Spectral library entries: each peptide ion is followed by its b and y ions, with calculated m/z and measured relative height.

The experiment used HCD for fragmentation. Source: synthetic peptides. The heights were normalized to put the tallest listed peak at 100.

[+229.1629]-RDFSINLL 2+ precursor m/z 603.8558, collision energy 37
[132.102,4] y1
[245.186,8] y2
[368.203,13] b4++
[386.271,3] b1
[424.745,9] b5++
[481.766,100] b6++
[501.298,6] b2
[538.309,18] b7++
[735.399,7] b4
[848.483,7] b5
[962.526,26] b6

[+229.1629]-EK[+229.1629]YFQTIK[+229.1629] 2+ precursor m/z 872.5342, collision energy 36
[359.213,15] b1
[376.276,100] y1
[489.360,23] y2
[513.805,5] b4++
[577.834,11] b5++
[590.407,32] y3
[628.358,21] b6++
[684.900,12] b7++
[693.431,34] y7++
[716.471,37] b2
[718.466,22] y4
[865.534,24] y5
[879.534,30] b3
[1026.602,30] b4
[1028.598,27] y6
[1154.661,38] b5
[1255.709,40] b6
[1368.793,26] b7
[1385.856,14] y7

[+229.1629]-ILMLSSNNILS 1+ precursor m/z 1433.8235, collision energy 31
[343.254,54] b1
[456.338,63] b2
[587.379,100] b3
[700.463,81] b4
[787.495,55] b5
[874.527,14] b6
[988.570,26] b7
[1102.613,88] b8
[1215.697,59] b9
[1328.781,32] b10

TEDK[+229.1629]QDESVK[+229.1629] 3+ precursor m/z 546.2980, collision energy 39
[231.098,35] b2
[346.124,11] b3
[352.195,9] b4++
[376.276,100] y1
[473.738,8] b6++
[475.344,48] y2
[538.259,6] b7++
[562.376,87] y3
[646.385,24] y7++
[691.419,40] y4
[703.382,19] b4
[703.898,28] y8++
[806.446,34] y5
[831.441,5] b5
[934.504,5] y6
[946.468,5] b6

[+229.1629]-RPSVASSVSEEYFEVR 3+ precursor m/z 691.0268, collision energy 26
[175.119,34] y1
[274.187,62] y2
[285.682,4] b3++
[370.734,7] b5++
[386.271,5] b1
[403.230,10] y3
[414.250,10] b6++
[457.766,35] b7++
[507.301,61] b8++
[550.298,20] y4
[550.817,29] b9++
[615.338,36] b10++
[679.859,57] b11++
[713.362,30] y5
[761.391,38] b12++
[834.925,14] b13++
[842.404,26] y6
[843.404,12] y15++
[899.446,100] b14++
[914.526,14] b7
[948.981,16] b15++
[971.447,20] y7
[1013.594,7] b8
[1058.479,61] y8
[1157.547,9] y9

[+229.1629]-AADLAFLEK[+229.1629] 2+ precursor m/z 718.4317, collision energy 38
[301.207,28] b1
[372.244,19] b2
[376.276,61] y1
[487.271,100] b3
[505.318,26] y2
[600.355,33] b4
[618.402,26] y3
[671.393,51] b5
[765.471,30] y4
[818.461,34] b6
[836.508,22] y5
[931.545,17] b7
[949.592,34] y6
[1060.588,18] b8
[1064.619,9] y7
[1135.656,13] y8

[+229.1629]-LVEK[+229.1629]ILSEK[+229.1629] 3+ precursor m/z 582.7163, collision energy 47
[343.254,100] b1
[376.276,63] y1
[442.323,41] b2
[464.815,32] b4++
[505.318,18] y2
[521.357,15] b5++
[571.365,40] b3
[577.899,8] b6++
[588.392,29] y6++
[592.350,47] y3
[621.415,4] b7++
[652.913,6] y7++
[685.937,3] b8++
[702.447,8] y8++
[705.434,35] y4
[818.518,16] y5
[928.623,4] b4
[1041.707,2] b5
[1175.776,1] y6